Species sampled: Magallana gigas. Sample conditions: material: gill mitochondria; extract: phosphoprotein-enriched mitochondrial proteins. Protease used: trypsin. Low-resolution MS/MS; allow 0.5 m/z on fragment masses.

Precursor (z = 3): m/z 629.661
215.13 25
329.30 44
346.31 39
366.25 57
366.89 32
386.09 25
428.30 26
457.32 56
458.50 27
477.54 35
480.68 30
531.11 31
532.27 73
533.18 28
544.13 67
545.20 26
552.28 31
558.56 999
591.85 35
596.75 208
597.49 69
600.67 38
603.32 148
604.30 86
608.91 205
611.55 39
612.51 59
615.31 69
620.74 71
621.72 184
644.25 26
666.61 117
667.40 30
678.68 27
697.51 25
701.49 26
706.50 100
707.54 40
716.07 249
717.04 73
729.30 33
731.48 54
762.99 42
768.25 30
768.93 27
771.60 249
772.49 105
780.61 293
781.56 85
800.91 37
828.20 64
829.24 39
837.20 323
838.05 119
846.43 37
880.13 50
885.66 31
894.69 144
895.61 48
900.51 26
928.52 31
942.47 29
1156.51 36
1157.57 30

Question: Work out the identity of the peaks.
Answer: {"215.13": "b_2", "346.31": "y_3", "457.32": "b_4", "532.27": "y_5", "533.18": "y_5 iso1", "558.56": "y_15^3", "596.75": "y_16^3", "603.32": "y_6", "608.91": "y_11^2", "666.61": "y_12^2", "716.07": "y_13^2", "731.48": "y_7", "771.60": "b_14^2 or y_14-18^2", "780.61": "y_14^2", "837.20": "y_15^2", "846.43": "y_8", "894.69": "y_16^2", "928.52": "b_8", "1156.51": "b_10", "1157.57": "b_10 iso1"}

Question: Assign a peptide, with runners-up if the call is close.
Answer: VDIEVDKEIDKAADQAK
Est. probability: 0.99

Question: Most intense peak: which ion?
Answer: That peak, m/z 558.56, is y_15^3: the last 15 residues (IEVDKEIDKAADQAK), charge 3+.

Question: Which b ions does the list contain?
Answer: b2, b4, b8 and b10.